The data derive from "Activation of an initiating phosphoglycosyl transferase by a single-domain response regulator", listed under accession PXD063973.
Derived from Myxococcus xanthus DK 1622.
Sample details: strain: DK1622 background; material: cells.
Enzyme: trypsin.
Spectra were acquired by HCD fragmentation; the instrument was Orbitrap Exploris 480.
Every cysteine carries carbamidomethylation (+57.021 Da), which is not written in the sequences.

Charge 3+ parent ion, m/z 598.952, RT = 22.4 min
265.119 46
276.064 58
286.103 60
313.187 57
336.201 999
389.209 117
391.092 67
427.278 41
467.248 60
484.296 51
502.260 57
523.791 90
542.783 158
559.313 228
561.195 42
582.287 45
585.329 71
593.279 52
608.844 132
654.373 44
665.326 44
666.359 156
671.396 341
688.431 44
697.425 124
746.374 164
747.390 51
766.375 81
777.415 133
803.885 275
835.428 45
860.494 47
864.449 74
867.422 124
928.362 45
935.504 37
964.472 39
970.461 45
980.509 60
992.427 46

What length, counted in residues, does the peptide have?
16 residues long.

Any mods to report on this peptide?
No, there is none to report.

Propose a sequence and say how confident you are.
STDCDVALFDPGVSRR
How sure: 99%
Next best: none

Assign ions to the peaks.
336.201 y6 2+, 671.396 y6, 803.885 y14 2+, 559.313 y10 2+, 746.374 y13 2+, 666.359 y12 2+, 608.844 y11 2+, 523.791 y9 2+, 391.092 int DCD, 467.248 y8 2+, 286.103 b3-H2O, 276.064 int DC, 593.279 prec-NH3 3+, 654.373 y6-NH3